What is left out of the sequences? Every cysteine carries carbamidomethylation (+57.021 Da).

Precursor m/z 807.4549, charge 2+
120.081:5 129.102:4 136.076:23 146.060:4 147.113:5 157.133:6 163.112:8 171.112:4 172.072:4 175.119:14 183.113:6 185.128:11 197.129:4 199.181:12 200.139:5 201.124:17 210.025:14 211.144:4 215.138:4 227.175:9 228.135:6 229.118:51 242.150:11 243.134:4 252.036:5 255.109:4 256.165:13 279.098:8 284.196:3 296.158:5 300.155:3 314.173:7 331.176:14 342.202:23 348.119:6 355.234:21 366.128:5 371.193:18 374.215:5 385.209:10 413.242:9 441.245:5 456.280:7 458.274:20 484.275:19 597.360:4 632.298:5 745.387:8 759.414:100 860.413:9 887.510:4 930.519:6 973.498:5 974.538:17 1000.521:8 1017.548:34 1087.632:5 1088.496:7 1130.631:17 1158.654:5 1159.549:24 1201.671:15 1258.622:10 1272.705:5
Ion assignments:
* 175.119 = y1 +R
* 458.274 = y4 +PSV
* 759.414 = y7 +PGF
* 930.519 = y8 +K[Carbamyl]
* 1017.548 = y9 +S
* 1130.631 = y10 +I
* 1201.671 = y11 +A
* 1272.705 = y12 +A
* 229.118 = b2 +VE
* 342.202 = b3 +I
* 413.242 = b4 +A
* 484.275 = b5 +A
* 597.360 = b6 +I
* 441.245 = y4-NH3
* 1000.521 = y9-NH3
* 201.124 = a2
* 456.280 = a5
* 157.133 = int IA-CO
* 185.128 = int IA
* 215.138 = int EI-CO
* 243.134 = int EI
* 256.165 = int IAA
* 296.158 = int EIA-H2O
* 314.173 = int EIA
* 385.209 = int EIAA
* 120.081 = imm. F
First choice: VEIAAISK[Carbamyl]PGFPSVR 90%
Modifications: carbamylation on K8
Monoisotopic mass: 1612.8937 Da
Explained intensity: 57%
Bond coverage: 9 of 14
Observed mass: 1612.895 Da

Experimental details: Species of origin: Synechococcus elongatus PCC 7942 = FACHB-805. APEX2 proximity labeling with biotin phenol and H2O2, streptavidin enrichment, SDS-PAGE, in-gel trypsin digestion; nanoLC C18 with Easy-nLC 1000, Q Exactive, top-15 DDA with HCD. Experimental condition: strain: PCC 7942; material: cells; genotype: sucrose export strain (CscB-SPS); extract: streptavidin-enriched biotinylated proteins; comparison: RpaA-APEX2 bait versus parent strain without fusion. Digestion protease: trypsin. Measurements were performed with Q Exactive as the instrument. Processing: isotope clusters collapsed and converted to charge 1; other peaks left as measured.